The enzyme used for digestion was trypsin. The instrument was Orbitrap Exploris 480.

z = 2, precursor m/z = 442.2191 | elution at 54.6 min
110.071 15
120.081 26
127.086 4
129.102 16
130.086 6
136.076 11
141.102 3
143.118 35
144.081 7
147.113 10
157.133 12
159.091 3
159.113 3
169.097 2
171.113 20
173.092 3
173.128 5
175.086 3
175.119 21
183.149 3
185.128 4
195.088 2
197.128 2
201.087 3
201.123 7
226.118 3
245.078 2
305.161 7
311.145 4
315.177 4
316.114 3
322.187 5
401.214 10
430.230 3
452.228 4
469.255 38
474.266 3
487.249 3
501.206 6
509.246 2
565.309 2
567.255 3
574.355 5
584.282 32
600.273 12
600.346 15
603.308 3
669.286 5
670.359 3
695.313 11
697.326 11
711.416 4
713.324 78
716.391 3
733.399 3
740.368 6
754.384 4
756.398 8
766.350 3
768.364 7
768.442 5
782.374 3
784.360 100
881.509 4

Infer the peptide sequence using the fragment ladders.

The precursor ion at m/z 442.2191 carries charge 2+, so its neutral mass is 882.424 Da.

y ions read from the C-terminal end; the starting point is water plus a proton (19.018):
y1 175.119: +156.101 = R
y2 322.187: +147.068 = F
y3 469.255: +147.068 = F
y4 584.282: +115.027 = D
y5 713.324: +129.042 = E
y6 784.360: +71.036 = A
The whole peptide (MH+) lies 99.07 above the last y ion, matching V

Result: VAEDFFR, 882.424 Da (calculated).

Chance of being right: 99%
Ion assignments: 175.119 y1 | 322.187 y2 | 469.255 y3 | 584.282 y4 | 713.324 y5 | 784.360 y6 | 171.113 b2 | 305.161 y2-NH3 | 452.228 y3-NH3 | 567.255 y4-NH3 | 695.313 y5-H2O | 766.350 y6-H2O | 143.118 a2 | 173.092 int(AE-CO) | 201.087 int(AE) | 245.078 int(ED) | 316.114 int(AED) | 120.081 immonium F